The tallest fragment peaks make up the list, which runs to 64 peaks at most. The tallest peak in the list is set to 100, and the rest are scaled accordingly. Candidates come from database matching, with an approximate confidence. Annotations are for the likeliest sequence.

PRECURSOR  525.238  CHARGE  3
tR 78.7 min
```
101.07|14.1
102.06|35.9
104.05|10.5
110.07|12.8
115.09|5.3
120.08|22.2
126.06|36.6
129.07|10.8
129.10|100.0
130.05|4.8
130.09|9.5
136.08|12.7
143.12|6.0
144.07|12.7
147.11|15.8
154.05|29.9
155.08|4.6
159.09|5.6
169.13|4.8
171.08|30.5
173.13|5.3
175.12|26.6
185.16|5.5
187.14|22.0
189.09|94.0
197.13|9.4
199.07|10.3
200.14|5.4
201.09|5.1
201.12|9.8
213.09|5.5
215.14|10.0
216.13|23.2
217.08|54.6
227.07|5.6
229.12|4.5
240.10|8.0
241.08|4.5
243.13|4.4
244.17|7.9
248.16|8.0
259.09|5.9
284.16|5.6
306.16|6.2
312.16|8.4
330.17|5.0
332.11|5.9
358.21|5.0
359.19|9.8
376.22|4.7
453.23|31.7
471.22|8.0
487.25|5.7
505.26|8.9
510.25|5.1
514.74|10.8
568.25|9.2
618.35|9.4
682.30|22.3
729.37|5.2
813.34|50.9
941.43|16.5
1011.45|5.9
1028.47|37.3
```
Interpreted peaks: 175.12 = y1, 306.16 = y2, 453.23 = y3, 568.25 = y4, 682.30 = y5, 813.34 = y6, 941.43 = y7, 471.22 = y7++, 1028.47 = y8, 514.74 = y8++, 217.08 = b2, 332.11 = b3, 199.07 = b2-H2O, 189.09 = a2, 173.13 = internal IS-CO, 187.14 = internal TI-CO, 197.13 = internal TI-H2O, 201.12 = internal IS, 215.14 = internal TI, 216.13 = internal SK, 312.16 = internal DTI-H2O, 330.17 = internal DTI, 102.06 = Imm-E, 104.05 = Imm-M, 120.08 = Imm-F
Call: SEDTISKMNDFMR
Estimated confidence: 0.99
Competing matches: none in contention
Modified residues: none | Calculated monoisotopic mass: 1572.6912 Da | Share of listed intensity explained: 55% | Bonds covered: 10 of 12 | From protein: Gamma-interferon-inducible protein 16 (IFI16, Q16666) | Taxon: Homo sapiens | Order not fixed by the main ion series: S1-E2, T4-I5

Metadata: Sample source (organism): Homo sapiens. Sample details: material: peripheral blood mononuclear cells; treatment: inflammatory stimulation; extract: nuclear proteins; method: Q Exactive LC-MS/MS. Digest: trypsin. Fragmentation = HCD.